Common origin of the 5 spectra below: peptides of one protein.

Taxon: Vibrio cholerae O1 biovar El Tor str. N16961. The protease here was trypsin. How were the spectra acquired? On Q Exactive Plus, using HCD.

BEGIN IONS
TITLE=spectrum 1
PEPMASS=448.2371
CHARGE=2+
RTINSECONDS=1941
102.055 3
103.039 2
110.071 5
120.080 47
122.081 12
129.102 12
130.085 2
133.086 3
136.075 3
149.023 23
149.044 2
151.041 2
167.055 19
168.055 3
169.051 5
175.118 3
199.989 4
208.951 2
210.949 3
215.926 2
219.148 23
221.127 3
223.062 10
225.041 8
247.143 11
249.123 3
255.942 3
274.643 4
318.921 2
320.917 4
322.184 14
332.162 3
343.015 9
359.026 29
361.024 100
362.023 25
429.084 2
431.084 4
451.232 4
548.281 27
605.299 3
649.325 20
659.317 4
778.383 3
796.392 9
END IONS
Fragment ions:
immonium E	102.06
immonium F	120.08
y(1)	175.12
a(2)	219.15
b(2)	247.14
y(4)^2+	274.64
y(2)	322.18
y(4)	548.28
y(5)	649.33
y(6)-H2O	778.38
y(6)	796.39
Top hit: VFTPEFR, probability 0.99

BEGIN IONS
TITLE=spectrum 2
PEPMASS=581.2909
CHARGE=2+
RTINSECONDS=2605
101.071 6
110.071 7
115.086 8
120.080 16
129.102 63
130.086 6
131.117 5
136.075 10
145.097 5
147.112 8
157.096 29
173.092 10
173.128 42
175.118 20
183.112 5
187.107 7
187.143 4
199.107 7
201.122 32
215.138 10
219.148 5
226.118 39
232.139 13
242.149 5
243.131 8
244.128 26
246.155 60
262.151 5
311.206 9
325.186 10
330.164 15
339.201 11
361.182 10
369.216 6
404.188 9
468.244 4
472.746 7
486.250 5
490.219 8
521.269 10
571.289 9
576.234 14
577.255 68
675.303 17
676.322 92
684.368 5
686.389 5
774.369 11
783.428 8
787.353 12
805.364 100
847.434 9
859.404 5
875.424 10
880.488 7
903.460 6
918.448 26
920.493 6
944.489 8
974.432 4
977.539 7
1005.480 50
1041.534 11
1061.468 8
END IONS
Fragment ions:
a(2)	129.10
b(2)	157.10
internal SL-CO	173.13
y(1)	175.12
internal SL-H2O	183.11
internal VS	187.11
internal SL	201.12
internal LE-CO	215.14
b(3)-H2O	226.12
internal LE	243.13
b(3)	244.13
y(2)	246.16
internal SLE	330.16
b(4)-H2O	339.20
y(3)	361.18
b(5)-H2O	468.24
b(5)	486.25
y(4)	490.22
y(5)	577.26
y(6)	676.32
y(7)-H2O	787.35
y(7)	805.36
y(8)	918.45
y(9)	1005.48
Top hit: GVSLEVSEDAR, probability 0.99

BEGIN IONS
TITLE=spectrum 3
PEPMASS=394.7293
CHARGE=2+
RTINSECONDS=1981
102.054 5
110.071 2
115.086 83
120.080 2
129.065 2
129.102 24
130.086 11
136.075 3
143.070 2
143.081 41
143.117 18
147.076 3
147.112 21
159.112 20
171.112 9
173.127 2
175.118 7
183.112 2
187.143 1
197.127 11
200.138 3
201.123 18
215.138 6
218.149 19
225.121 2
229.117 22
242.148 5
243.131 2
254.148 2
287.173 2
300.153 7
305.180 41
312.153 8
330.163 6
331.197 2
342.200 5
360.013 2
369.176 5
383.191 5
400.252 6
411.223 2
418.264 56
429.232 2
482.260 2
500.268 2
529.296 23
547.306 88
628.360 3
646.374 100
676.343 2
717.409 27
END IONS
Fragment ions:
immonium E	102.05
a(2)	115.09
y(1)-H2O	129.10
y(1)-NH3	130.09
b(2)	143.08
internal AV-CO	143.12
y(1)	147.11
internal AV	171.11
y(2)-H2O	200.14
y(2)-NH3	201.12
internal EL-CO	215.14
y(2)	218.15
internal EL-H2O	225.12
internal VE	229.12
b(3)	242.15
internal EL	243.13
y(3)-H2O	287.17
internal AVE	300.15
y(3)	305.18
internal ELS-H2O	312.15
internal ELS	330.16
internal VEL	342.20
y(4)-H2O	400.25
y(4)	418.26
internal VELS	429.23
y(5)-H2O	529.30
y(5)	547.31
y(6)-H2O	628.36
y(6)	646.37
y(7)	717.41
Top hit: AAVELSAK, probability 0.99

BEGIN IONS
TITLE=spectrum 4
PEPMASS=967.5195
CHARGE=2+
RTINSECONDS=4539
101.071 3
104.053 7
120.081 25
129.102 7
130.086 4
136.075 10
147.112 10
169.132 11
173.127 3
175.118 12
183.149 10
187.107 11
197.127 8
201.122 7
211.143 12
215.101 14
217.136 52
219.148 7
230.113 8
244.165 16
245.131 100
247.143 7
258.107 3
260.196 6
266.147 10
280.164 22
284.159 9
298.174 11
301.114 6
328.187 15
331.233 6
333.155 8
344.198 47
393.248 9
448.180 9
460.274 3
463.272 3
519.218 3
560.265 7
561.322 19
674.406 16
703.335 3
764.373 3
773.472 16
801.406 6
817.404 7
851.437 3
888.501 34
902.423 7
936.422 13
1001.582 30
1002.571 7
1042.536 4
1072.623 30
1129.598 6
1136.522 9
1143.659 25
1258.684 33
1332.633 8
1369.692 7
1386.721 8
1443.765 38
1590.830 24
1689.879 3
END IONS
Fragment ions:
immonium Q	101.07
immonium M	104.05
immonium F	120.08
y(1)-H2O	129.10
y(1)-NH3	130.09
y(1)	147.11
internal DV-CO	187.11
internal DV	215.10
a(2)	217.14
internal VF-CO	219.15
b(2)	245.13
internal VF	247.14
internal DAA	258.11
y(2)	260.20
internal GQD	301.11
internal IDV	328.19
y(3)	331.23
internal FGQ	333.16
b(3)	344.20
internal FGQD	448.18
y(4)	460.27
y(5)	561.32
y(6)	674.41
y(7)	773.47
y(8)	888.50
y(9)	1001.58
y(10)	1072.62
y(11)	1143.66
y(12)	1258.68
y(14)	1443.77
y(15)	1590.83
Top hit: MLVFGQDAAIDVLTEAIK, probability 0.99

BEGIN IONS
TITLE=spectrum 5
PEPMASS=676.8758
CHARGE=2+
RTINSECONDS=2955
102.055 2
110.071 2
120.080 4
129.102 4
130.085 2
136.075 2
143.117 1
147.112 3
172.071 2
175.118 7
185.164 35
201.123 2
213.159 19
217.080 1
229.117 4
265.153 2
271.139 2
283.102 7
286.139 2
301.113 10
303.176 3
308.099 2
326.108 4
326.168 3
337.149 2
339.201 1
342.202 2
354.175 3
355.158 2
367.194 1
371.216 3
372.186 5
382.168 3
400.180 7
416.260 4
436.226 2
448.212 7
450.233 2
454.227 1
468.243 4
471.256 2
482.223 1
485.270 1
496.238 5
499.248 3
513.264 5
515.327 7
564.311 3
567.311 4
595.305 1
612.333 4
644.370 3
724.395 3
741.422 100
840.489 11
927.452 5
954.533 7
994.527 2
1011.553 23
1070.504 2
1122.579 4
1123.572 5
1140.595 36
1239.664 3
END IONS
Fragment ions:
immonium E	102.06
internal GN	172.07
y(1)	175.12
a(2)	185.16
internal VE-CO	201.12
b(2)	213.16
internal VE	229.12
internal GNV	271.14
internal EGN-H2O	283.10
internal VEG	286.14
internal EGN	301.11
y(2)	303.18
internal VPE	326.17
b(3)	342.20
y(6)^2+	371.22
internal VEGN	400.18
y(3)	416.26
a(5)	485.27
b(5)-NH3	496.24
b(5)	513.26
y(4)	515.33
internal PEVIQ	567.31
b(6)-NH3	595.31
b(6)	612.33
y(5)	644.37
y(6)-NH3	724.40
y(6)	741.42
y(7)	840.49
y(8)	954.53
y(9)-NH3	994.53
y(9)	1011.55
y(10)-H2O	1122.58
y(10)-NH3	1123.57
y(10)	1140.60
y(11)	1239.66
Top hit: IVEGNVPEVIQR, probability 0.90

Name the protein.
ATP-dependent Clp protease, ATP-binding subunit ClpA (VC_1144, Q9KSW2).

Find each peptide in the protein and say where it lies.
IVEGNVPEVIQR (234-245), AAVELSAK (383-390), MLVFGQDAAIDVLTEAIK (461-478), VFTPEFR (638-644), GVSLEVSEDAR (680-690).

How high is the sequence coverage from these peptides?
They cover 7% of the protein, 56 of its 756 residues.